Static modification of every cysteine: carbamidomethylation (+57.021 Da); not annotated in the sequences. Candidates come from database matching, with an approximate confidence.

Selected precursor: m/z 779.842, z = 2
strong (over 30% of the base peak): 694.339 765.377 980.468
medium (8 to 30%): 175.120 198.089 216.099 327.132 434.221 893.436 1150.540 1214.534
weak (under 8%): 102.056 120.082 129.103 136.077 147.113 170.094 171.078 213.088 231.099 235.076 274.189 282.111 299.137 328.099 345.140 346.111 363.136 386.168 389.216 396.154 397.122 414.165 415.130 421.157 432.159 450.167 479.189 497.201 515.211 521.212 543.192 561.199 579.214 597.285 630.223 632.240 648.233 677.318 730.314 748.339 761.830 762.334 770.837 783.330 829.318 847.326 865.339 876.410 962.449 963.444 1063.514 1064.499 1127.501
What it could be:
#1 GGTESM(ox)SQAPYCVR 0.99
Modifications: oxidation on M6
Chemical formula: C62H99N19O24S2
Share of listed intensity explained: 82%
Bond coverage: 11 of 13
Species: Homo sapiens
Ion assignments: E immonium at 102.056; Y immonium at 136.077; y1 at 175.120; b3-18 at 198.089; int(TE-18) at 213.088; b3 at 216.099; int(TE) at 231.099; int(SM(ox)) at 235.076; y2 at 274.189; b4-18 at 327.132; b4 at 345.140; int(M(ox)SQ) at 363.136; b5-18 at 414.165; int(PYC) at 421.157; y3 at 434.221; int(SM(ox)SQ) at 450.167; b6-64 at 515.211; b6-18 at 561.199; b6 at 579.214; y4 at 597.285; b7-18 at 648.233; y5-17 at 677.318; y5 at 694.339; y6 at 765.377; precursor-18^2+ at 770.837; b9-18 at 847.326; b9 at 865.339; y7-17 at 876.410; y7 at 893.436; y8-18 at 962.449; y8-17 at 963.444; y8 at 980.468; y9 at 1127.501; y10-64 at 1150.540; y10 at 1214.534

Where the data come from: The biological material was derived from Homo sapiens. Experimental condition: method: Q Exactive, LC-MS/MS. Fragmented using HCD.